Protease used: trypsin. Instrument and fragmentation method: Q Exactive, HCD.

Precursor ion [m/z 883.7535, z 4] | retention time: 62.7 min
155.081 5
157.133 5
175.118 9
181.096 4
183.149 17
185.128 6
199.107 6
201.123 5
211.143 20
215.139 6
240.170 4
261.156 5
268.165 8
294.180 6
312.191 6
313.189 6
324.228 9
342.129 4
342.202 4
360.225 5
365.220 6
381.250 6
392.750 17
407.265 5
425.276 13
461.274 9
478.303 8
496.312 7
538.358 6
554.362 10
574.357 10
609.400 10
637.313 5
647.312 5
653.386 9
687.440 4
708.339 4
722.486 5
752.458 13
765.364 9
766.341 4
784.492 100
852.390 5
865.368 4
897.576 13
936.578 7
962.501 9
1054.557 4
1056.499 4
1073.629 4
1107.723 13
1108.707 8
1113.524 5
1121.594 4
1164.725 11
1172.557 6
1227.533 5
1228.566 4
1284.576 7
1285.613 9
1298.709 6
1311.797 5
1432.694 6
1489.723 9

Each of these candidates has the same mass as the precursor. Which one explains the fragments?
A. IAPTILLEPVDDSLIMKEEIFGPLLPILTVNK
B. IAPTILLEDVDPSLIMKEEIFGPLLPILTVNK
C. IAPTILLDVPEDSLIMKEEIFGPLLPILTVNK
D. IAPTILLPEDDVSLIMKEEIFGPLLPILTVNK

Best fit: C

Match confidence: secure, 99%
Identified fragments: 784.492 (y7) | 211.143 (internal PL) | 392.750 (y7 2+) | 183.149 (internal PL-CO) | 1107.723 (y10) | 425.276 (internal PTIL) | 897.576 (y8) | 1164.725 (y11) | 554.362 (y10 2+) | 574.357 (y5) | 609.400 (b6) | 461.274 (y4) | 324.228 (internal PLL) | 653.386 (internal PTILLD) | 478.303 (b5-H2O) | 268.165 (internal GPL) | 496.312 (b5) | 936.578 (b9) | 185.128 (b2) | 215.139 (internal TI) | 312.191 (internal PTI) | 1298.709 (y23 2+) | 381.250 (internal GPLL) | 365.220 (b4-H2O) | 294.180 (internal PTI-H2O) | 199.107 (internal PT) | 538.358 (internal PTILL) | 722.486 (b7) | 1311.797 (y12) | 155.081 (internal GP) | 261.156 (y2) | 201.123 (internal SL) | 157.133 (a2) | 360.225 (y3) | 181.096 (internal PT-H2O) | 1054.557 (b19 2+) | 687.440 (y6) | 342.202 (internal LLD) | 342.129 (internal PED)